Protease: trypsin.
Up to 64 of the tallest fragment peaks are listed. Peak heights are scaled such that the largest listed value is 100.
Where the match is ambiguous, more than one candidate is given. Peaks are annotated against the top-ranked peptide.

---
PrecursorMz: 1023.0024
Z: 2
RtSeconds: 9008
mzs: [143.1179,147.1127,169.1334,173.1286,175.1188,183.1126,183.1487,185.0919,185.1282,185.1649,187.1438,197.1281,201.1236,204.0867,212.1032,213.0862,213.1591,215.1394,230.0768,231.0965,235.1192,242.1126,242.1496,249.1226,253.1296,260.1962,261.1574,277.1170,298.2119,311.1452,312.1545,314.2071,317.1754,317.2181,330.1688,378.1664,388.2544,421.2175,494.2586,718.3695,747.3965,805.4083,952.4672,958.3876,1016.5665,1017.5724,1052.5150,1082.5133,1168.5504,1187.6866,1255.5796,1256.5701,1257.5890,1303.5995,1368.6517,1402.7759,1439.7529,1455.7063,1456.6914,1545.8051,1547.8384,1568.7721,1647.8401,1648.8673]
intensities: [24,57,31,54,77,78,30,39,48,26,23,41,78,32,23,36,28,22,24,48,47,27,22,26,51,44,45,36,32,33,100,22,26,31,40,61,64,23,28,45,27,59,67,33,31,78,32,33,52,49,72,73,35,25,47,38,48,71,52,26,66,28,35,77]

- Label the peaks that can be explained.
  147.1127 [y1], 173.1286 [a2], 183.1126 [b2-H2O], 201.1236 [b2], 242.1496 [int(AGL)], 260.1962 [y2], 312.1545 [b3-H2O], 314.2071 [int(LSL)], 317.2181 [y3], 330.1688 [b3], 378.1664 [int(TEF)], 388.2544 [y4], 718.3695 [y7], 805.4083 [y8], 952.4672 [y9], 1168.5504 [y11], 1255.5796 [y12], 1368.6517 [y13], 1455.7063 [y14], 1568.7721 [y15]

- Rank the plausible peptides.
  1. VTEFLSLSSEFSNSEAGLK: 99%

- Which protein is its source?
  Dipeptidyl peptidase 3 (G4VG40), residues 120 to 138.

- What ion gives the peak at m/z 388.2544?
  m/z 388.2544 is assigned as y4, that is, the last 4 residues (AGLK), charge 1+.

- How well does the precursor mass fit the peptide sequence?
  By calculation the m/z is 1023.0073, which means an error of -4.8 ppm.

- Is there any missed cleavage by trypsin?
  It has none.